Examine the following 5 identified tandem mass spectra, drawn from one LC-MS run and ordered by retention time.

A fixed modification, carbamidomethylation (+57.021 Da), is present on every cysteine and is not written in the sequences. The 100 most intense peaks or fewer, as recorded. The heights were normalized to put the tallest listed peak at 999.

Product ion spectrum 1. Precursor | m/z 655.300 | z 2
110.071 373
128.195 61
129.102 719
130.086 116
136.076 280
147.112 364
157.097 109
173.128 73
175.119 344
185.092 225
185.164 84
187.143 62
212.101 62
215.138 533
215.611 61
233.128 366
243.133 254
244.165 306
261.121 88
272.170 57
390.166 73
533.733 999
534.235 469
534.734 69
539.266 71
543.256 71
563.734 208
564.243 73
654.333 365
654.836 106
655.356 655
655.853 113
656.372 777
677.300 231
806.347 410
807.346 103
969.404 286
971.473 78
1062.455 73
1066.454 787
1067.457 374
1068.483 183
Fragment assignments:
- immonium Y, 136.076
- y1+, 175.119
- a2+, 215.138
- internal PY-CO, 233.128
- b2+, 243.133
- internal PY, 261.121
- internal EPY, 390.166
- y8++, 533.733
- y8++ M+1, 534.235
- y8++ M+2, 534.734
- y5+, 677.300
- y6+, 806.347
- y6+ M+1, 807.346
- y7+, 969.404
- y8+, 1066.454
- y8+ M+1, 1067.457
What it could be:
1) IEPYENCVER selected as M+1, probability 0.99
Mods: only the fixed ones
Formula: C55H85N15O20S
Cleavages seen: 5 of 9
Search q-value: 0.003

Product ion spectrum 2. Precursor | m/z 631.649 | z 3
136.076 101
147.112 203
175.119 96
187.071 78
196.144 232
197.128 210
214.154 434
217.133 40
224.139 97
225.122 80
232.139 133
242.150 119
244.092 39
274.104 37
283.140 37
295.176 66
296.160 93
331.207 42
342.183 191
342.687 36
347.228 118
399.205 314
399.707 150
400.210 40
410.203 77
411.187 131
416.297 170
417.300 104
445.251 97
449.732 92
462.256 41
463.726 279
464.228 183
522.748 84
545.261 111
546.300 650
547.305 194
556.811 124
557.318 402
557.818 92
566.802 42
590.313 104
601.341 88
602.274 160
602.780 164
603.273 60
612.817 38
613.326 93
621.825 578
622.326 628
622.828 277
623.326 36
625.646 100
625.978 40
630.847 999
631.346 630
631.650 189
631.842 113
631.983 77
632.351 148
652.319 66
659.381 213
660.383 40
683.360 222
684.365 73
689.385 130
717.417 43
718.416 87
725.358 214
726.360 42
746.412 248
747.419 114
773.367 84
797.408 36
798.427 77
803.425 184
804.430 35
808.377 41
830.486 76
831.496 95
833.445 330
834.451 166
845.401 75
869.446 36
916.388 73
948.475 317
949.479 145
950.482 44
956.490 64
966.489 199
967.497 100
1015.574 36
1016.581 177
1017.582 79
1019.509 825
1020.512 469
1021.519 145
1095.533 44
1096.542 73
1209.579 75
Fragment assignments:
- immonium Y, 136.076
- y1+, 147.112
- b5++, 342.183
- b5++ M+1, 342.687
- y3+, 347.228
- b6++, 399.205
- b6++ M+1, 399.707
- b6++ M+2, 400.210
- y4+, 462.256
- b7++, 463.726
- b7++ M+1, 464.228
- b8++, 545.261
- b4+, 546.300
- b4+ M+1, 547.305
- y5+, 590.313
- b9++, 602.274
- b9++ M+1, 602.780
- p-NH3+++, 625.646
- p-NH3+++ M+1, 625.978
- b5+, 683.360
- b5+ M+1, 684.365
- y6+, 689.385
- b12++, 773.367
- b6+, 797.408
- y7+, 803.425
- y7+ M+1, 804.430
- y8-H2O+, 948.475
- y8-H2O+ M+1, 949.479
- y8-H2O+ M+2, 950.482
- y8+, 966.489
- y8+ M+1, 967.497
- y9+, 1095.533
- y9+ M+1, 1096.542
- y10+, 1209.579
What it could be:
1) RFLEHNEYNVQDSLK selected as M+1, probability 0.99
Mods: none
Formula: C83H126N24O27
Cleavages seen: 10 of 14
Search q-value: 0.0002

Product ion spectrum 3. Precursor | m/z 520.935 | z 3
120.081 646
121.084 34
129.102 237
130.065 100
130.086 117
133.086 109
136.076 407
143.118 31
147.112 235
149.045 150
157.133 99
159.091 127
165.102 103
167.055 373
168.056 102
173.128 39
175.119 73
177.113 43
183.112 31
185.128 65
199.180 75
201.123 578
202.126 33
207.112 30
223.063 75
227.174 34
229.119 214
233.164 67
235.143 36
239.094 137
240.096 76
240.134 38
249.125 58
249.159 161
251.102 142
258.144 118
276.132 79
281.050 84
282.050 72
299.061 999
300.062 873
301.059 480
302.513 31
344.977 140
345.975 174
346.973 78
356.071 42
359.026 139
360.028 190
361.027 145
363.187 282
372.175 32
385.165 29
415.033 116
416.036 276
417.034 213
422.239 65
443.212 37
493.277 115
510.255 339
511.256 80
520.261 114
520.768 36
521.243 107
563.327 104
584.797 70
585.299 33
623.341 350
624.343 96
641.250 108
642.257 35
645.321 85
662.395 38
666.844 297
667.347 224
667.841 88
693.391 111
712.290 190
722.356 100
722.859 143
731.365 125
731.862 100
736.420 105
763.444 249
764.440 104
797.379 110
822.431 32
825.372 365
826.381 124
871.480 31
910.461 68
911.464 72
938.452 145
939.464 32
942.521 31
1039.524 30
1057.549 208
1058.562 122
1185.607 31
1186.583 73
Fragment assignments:
- immonium F, 120.081
- immonium F M+1, 121.084
- y1-H2O+, 129.102
- y1-NH3+, 130.086
- y1+, 147.112
- a2+, 201.123
- a2+ M+1, 202.126
- b2+, 229.119
- y2-H2O+, 258.144
- y3+, 363.187
- y4+, 510.255
- y4+ M+1, 511.256
- y10-NH3++, 584.797
- y10-NH3++ M+1, 585.299
- y5+, 623.341
- y5+ M+1, 624.343
- b5+, 641.250
- b5+ M+1, 642.257
- y11++, 666.844
- y11++ M+1, 667.347
- b6+, 712.290
- y12-H2O++, 722.356
- y12-NH3++, 722.859
- y12++, 731.365
- y12++ M+1, 731.862
- y6+, 736.420
- a7+, 797.379
- b7+, 825.372
- b7+ M+1, 826.381
- a8+, 910.461
- a8+ M+1, 911.464
- b8+, 938.452
- b8+ M+1, 939.464
- y9-H2O+, 1039.524
- y9+, 1057.549
- y10+, 1185.607
What it could be:
1) VEFQDALILFSEK with a sodium ion in place of a proton (+21.982 Da) (unlocalised), probability 0.90

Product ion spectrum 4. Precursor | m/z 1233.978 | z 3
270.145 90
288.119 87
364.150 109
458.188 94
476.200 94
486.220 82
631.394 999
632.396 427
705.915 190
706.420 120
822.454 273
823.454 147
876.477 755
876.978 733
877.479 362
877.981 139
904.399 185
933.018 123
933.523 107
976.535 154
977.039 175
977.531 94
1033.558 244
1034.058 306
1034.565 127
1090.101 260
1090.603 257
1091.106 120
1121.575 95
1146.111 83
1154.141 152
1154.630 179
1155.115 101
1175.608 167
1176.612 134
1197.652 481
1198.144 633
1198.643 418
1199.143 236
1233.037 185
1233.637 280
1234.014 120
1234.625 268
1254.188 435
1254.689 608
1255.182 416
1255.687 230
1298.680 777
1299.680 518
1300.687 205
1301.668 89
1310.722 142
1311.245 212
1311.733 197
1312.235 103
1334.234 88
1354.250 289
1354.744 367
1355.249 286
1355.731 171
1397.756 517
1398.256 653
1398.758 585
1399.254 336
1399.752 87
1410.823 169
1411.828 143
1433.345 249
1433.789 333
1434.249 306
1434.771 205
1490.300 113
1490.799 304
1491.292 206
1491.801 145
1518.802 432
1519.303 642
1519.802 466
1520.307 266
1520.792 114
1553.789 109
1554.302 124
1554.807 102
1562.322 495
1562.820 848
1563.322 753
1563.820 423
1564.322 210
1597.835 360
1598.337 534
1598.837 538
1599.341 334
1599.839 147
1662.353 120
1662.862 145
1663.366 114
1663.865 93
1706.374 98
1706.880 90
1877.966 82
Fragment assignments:
- b3-H2O+, 270.145
- internal SEA, 288.119
- b5-H2O+, 486.220
- y5+, 631.394
- y5+ M+1, 632.396
- y12++, 705.915
- y12++ M+1, 706.420
- y15++, 876.477
- y15++ M+1, 876.978
- y15++ M+2, 877.479
- y15++ M+3, 877.981
- b10+, 904.399
- y16++, 933.018
- y16++ M+1, 933.523
- y17++, 976.535
- y17++ M+1, 977.039
- y18++, 1033.558
- y18++ M+1, 1034.058
- y18++ M+2, 1034.565
- y19++, 1090.101
- y19++ M+1, 1090.603
- y19++ M+2, 1091.106
- y20++, 1154.141
- y21++, 1197.652
- y21++ M+1, 1198.144
- y21++ M+2, 1198.643
- y21++ M+3, 1199.143
- y22++, 1254.188
- y22++ M+1, 1254.689
- y22++ M+2, 1255.182
- y22++ M+3, 1255.687
- y23++, 1310.722
- y24++, 1354.250
- y24++ M+1, 1354.744
- y24++ M+2, 1355.249
- y25++, 1397.756
- y25++ M+1, 1398.256
- y25++ M+2, 1398.758
- y25++ M+3, 1399.254
- y12+, 1410.823
- y12+ M+1, 1411.828
- y27++, 1490.300
- y27++ M+1, 1490.799
- y27++ M+2, 1491.292
- y27++ M+3, 1491.801
- y28++, 1518.802
- y28++ M+1, 1519.303
- y28++ M+2, 1519.802
- y28++ M+3, 1520.307
- y29-NH3++, 1553.789
- y29-NH3++ M+1, 1554.302
- y29-NH3++ M+2, 1554.807
- y29++, 1562.322
- y29++ M+1, 1562.820
- y29++ M+2, 1563.322
- y29++ M+3, 1563.820
- y30++, 1597.835
- y30++ M+1, 1598.337
- y30++ M+2, 1598.837
- y30++ M+3, 1599.341
- y31++, 1662.353
- y31++ M+1, 1662.862
- y31++ M+2, 1663.366
- y31++ M+3, 1663.865
What it could be:
1) VSTSEASGNASSILSQLNSLPEDAVQRPLDFPVLR selected as M+2, probability 0.99
Mods: none
Formula: C159H261N45O56
Cleavages seen: 18 of 34
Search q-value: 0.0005

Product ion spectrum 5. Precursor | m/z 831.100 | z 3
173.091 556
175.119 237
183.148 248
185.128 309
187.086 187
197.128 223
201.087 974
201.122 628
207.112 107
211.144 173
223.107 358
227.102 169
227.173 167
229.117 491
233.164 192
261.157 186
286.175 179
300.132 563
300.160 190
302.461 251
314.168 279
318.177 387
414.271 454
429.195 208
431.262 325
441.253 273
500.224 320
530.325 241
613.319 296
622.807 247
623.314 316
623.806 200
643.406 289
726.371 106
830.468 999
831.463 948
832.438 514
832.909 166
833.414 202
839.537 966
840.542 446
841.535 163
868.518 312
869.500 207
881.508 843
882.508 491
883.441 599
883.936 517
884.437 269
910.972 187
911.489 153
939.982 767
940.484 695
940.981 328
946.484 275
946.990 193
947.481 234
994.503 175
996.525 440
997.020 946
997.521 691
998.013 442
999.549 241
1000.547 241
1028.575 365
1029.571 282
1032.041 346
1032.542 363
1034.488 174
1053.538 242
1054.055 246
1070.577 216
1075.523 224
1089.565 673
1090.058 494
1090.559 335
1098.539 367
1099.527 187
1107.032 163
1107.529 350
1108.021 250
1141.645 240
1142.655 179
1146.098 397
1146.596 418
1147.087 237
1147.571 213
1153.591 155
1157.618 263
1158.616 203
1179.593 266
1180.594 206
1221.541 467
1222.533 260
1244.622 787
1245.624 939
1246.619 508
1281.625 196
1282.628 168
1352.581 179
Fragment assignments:
- a2+, 173.091
- b2+, 201.087
- y2+, 261.157
- a3+, 286.175
- b3+, 314.168
- y3+, 318.177
- b4+, 429.195
- y4+, 431.262
- y5+, 530.325
- b6+, 613.319
- y6+, 643.406
- y15++, 832.909
- y15++ M+1, 833.414
- y8+, 839.537
- y8+ M+1, 840.542
- y16++, 883.441
- y16++ M+1, 883.936
- y16++ M+2, 884.437
- y17++, 939.982
- y17++ M+1, 940.484
- y17++ M+2, 940.981
- y18++, 996.525
- y18++ M+1, 997.020
- y18++ M+2, 997.521
- y9+, 999.549
- y9+ M+1, 1000.547
- y19++, 1032.041
- y19++ M+1, 1032.542
- y20++, 1089.565
- y20++ M+1, 1090.058
- y20++ M+2, 1090.559
- y21++, 1146.098
- y21++ M+1, 1146.596
- y21++ M+2, 1147.087
- y11+, 1157.618
- y11+ M+1, 1158.616
- b11+, 1221.541
What it could be:
1) AELDALLTDEQLSACPVLVLGNK with a sodium ion in place of a proton (+21.982 Da); the site is not settled, probability 0.90

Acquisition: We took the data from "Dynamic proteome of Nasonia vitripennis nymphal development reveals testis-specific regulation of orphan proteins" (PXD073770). The origin of the sample is Nasonia vitripennis. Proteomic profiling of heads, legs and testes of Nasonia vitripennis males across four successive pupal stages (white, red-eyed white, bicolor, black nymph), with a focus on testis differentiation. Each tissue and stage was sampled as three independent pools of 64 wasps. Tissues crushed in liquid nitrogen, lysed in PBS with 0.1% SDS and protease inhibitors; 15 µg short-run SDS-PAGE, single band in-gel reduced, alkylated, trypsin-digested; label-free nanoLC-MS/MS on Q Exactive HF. The proteins were cleaved with trypsin. Mass spectrometer used: Q Exactive HF.